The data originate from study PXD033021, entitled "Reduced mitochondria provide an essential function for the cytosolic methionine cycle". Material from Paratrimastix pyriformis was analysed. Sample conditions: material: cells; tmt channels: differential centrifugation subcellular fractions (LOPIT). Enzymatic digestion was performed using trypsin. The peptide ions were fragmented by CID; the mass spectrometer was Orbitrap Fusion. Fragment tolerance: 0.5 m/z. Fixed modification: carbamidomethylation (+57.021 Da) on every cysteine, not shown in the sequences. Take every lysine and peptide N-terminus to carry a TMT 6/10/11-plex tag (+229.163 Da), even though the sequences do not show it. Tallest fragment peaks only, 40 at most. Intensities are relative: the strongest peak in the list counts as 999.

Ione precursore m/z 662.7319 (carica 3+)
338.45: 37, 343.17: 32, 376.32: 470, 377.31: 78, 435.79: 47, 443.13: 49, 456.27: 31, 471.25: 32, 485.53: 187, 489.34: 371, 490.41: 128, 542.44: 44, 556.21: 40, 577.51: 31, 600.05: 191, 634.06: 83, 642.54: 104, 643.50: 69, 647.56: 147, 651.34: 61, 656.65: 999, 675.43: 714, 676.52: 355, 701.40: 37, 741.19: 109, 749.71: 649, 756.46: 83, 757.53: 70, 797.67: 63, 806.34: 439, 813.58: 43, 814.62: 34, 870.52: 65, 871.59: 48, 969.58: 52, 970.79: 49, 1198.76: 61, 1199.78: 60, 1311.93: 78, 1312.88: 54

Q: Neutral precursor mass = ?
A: In daltons, 1985.174, from (m/z − 1.00728) × 3.

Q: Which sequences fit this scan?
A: LGAATLGGVDNIWIK
Estimated confidence: 0.99

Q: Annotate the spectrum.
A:
338.45: y3^2
343.17: b1
376.32: y1
377.31: y1 13C
435.79: b8^2
471.25: b3
485.53: b9^2
489.34: y2
490.41: y2 13C
542.44: b4
600.05: b11^2
647.56: b12-H2O^2
675.43: y3
676.52: y3 13C
749.71: b13^2
756.46: b6
806.34: b14^2
813.58: b7
870.52: b8
969.58: b9
1198.76: b11

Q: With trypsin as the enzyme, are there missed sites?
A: None were missed.

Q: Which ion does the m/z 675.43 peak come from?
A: The peak at m/z 675.43 comes from y3, that is, the last 3 residues (WIK), charge 1+.

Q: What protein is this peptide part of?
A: rRNA 2'-O-methyltransferase fibrillarin (PAPYR_3237, A0ABQ8UQ75), residues 134 to 148.